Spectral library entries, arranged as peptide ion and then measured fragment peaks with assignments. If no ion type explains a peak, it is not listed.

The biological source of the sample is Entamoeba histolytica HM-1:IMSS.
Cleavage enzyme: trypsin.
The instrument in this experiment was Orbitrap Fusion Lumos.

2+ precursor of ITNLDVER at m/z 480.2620
158.092 3 y1-NH3
175.119 27 y1
187.144 45 a2
197.128 7 b2-H2O
200.139 9 internal-NL-CO
215.139 22 b2
216.098 9 internal-TN
228.134 6 internal-NL
287.135 3 y2-NH3
304.161 6 y2
311.171 7 b3-H2O
329.182 6 b3
343.161 3 internal-NLD
403.230 29 y3
518.257 37 y4
631.340 32 y5
728.356 12 y6-NH3
745.382 100 y6
828.421 6 y7-H2O
829.407 10 y7-NH3
846.430 81 y7
Confidence in the match: very high, 99%

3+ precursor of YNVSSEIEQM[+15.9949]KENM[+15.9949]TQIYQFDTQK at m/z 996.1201
214.119 5 internal-NV
217.082 3 internal-SE
230.114 5 internal-TQ
250.119 10 a2
258.145 5 y2-NH3
261.087 14 b2-NH3
275.172 6 y2
276.136 3 internal-M[+15.9949]K
278.114 100 b2
286.103 3 internal-SSE-H2O
304.114 4 internal-SSE
376.219 17 y3
377.182 14 b3
446.204 3 b4-H2O
447.187 4 b4-NH3
464.215 4 b4
491.247 13 y4
638.315 17 y5
662.276 3 b6-H2O
680.284 3 b6
749.347 6 y6-NH3
766.374 14 y6
895.430 3 y14²⁺
929.436 34 y7
968.946 3 y15²⁺
1024.467 5 y16-NH3²⁺
1042.520 17 y8
1065.495 4 y17-CH4SO²⁺
1088.991 3 y17-NH3²⁺
1097.495 4 y17²⁺
1122.040 3 y18-CH4SO²⁺
1153.552 3 y9-NH3
1154.037 4 y18²⁺
1154.542 8 y18²⁺+i
1170.578 7 y9
1218.557 3 y19²⁺
1230.075 5 y20-CH4SO²⁺
1262.068 4 y20²⁺
1271.628 9 y10
1273.597 9 y21-CH4SO²⁺
1305.587 11 y21²⁺
1418.663 4 y11
1532.704 6 y12
Confidence in the match: very high, 99%

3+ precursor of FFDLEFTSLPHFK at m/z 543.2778
173.128 6 internal-SL-CO
183.113 3 internal-SL-H2O
201.123 59 internal-SL
207.124 10 internal-PH-CO
215.139 8 internal-LE-CO
221.128 3 internal-FT-CO
229.118 32 internal-DL
231.113 6 internal-FT-H2O
235.119 49 internal-PH
243.134 12 internal-LE
249.124 10 internal-FT
259.108 3 internal-EF-H2O
263.103 15 internal-FD
264.650 5 y4²⁺
267.149 59 a2
276.171 2 y2-H2O
277.119 5 internal-EF
285.135 9 internal-HF
294.181 20 y2
295.144 10 b2
358.160 21 internal-DLE
376.187 7 internal-FDL
382.187 9 internal-PHF
390.203 3 internal-LEF
410.171 30 b3
431.240 19 y3
435.235 3 internal-SLPH
495.261 5 a4
505.229 10 internal-FDLE
510.281 7 y4-H2O
523.256 4 b4
528.293 100 y4
624.306 4 a5
641.377 9 y5
652.296 11 b5
728.408 35 y6
829.456 36 y7
958.513 5 y8-H2O
976.523 29 y8
1087.552 6 y9-H2O
1105.565 12 y9
Confidence in the match: very high, 99%

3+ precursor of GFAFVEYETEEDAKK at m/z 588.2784
177.102 100 a2
191.118 22 internal-FA-CO
200.139 3 internal-AK
201.124 9 internal-VE-CO
205.097 38 b2
213.087 2 internal-ET-H2O
219.113 29 internal-FA
219.149 19 internal-FV-CO
229.118 11 internal-VE
231.099 2 internal-ET
247.144 11 internal-FV
257.198 2 y2-H2O
265.118 7 internal-EY-CO
275.103 3 internal-EY-H2O
275.208 5 y2
276.134 13 b3
293.114 6 internal-EY
318.181 7 internal-AFV
346.244 6 y3
376.184 4 internal-FVE
392.182 2 internal-VEY
410.707 3 y7²⁺
447.225 3 internal-AFVE
461.270 5 y4
523.205 1 internal-EYET
556.758 6 y9²⁺
572.307 2 y5-H2O
590.315 7 y5
612.274 8 y10-H2O²⁺
621.279 4 y10²⁺
670.814 8 y11²⁺
701.345 2 y6-H2O
719.357 9 y6
744.346 5 y12²⁺
779.865 4 y13²⁺
820.404 22 y7
931.437 6 y8-H2O
949.447 16 y8
1094.498 3 y9-H2O
1112.509 30 y9
1223.544 8 y10-H2O
1241.552 27 y10
1340.626 7 y11
Confidence in the match: very high, 99%

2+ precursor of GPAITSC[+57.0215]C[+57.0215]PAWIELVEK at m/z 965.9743
155.081 38 b2
159.092 8 immonium W
169.097 8 internal-PA
185.165 5 internal-LV-CO
198.124 6 a3
213.160 5 internal-LV
215.139 23 internal-IT
225.123 6 internal-IE-H2O
226.119 100 b3
243.134 22 internal-IE
258.145 10 y2-H2O
276.155 13 y2
282.181 4 internal-PAI
311.208 45 a4
324.192 5 internal-ELV-H2O
339.203 15 b4
342.202 11 internal-ELV
355.176 5 internal-PAW
375.224 10 y3
412.256 7 a5
440.249 7 b5
488.308 13 y4
597.301 7 internal-PAWIE
617.351 19 y5
710.386 9 internal-PAWIEL
730.434 15 y6
916.516 12 y7
1015.433 5 b10
1084.603 38 y9
1201.512 6 b11
1244.634 20 y10
1404.665 14 y11
1491.698 27 y12
1592.745 44 y13
Confidence in the match: very high, 99%